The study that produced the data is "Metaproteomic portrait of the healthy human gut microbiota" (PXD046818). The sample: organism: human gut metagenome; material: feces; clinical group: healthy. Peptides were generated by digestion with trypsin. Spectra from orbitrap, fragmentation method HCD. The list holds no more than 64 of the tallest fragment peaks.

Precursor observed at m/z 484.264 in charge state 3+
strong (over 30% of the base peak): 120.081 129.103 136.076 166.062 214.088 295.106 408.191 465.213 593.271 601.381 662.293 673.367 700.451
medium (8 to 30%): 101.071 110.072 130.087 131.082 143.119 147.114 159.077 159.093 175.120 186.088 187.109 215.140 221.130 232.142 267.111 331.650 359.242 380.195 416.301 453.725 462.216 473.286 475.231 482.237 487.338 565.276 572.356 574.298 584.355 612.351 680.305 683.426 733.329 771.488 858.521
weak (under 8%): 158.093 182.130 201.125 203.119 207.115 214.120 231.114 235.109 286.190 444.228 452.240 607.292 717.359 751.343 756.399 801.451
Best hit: (+27.99)-HEIGQSAVNALRK
Certainty: favoured
Measured neutral mass: 1449.770 Da
Annotated peaks: 101.071 -> immonium Q | 110.072 -> immonium H | 129.103 -> y1-18 | 130.087 -> y1-17 | 131.082 -> internal SA-28 | 147.114 -> y1 | 158.093 -> internal GQ-28 | 159.077 -> internal SA | 166.062 -> b1 | 186.088 -> internal GQ | 214.120 -> internal VN | 267.111 -> a2 | 286.190 -> y2-17 | 295.106 -> b2 | 331.650 -> b6-18(2+) | 380.195 -> a3 | 408.191 -> b3 | 416.301 -> y3 | 465.213 -> b4 | 487.338 -> y4 | 565.276 -> a5 | 584.355 -> y5-17 | 593.271 -> b5 | 601.381 -> y5 | 662.293 -> b6-18 | 680.305 -> b6 | 683.426 -> y6-17 | 700.451 -> y6 | 733.329 -> b7-18 | 751.343 -> b7 | 771.488 -> y7 | 858.521 -> y8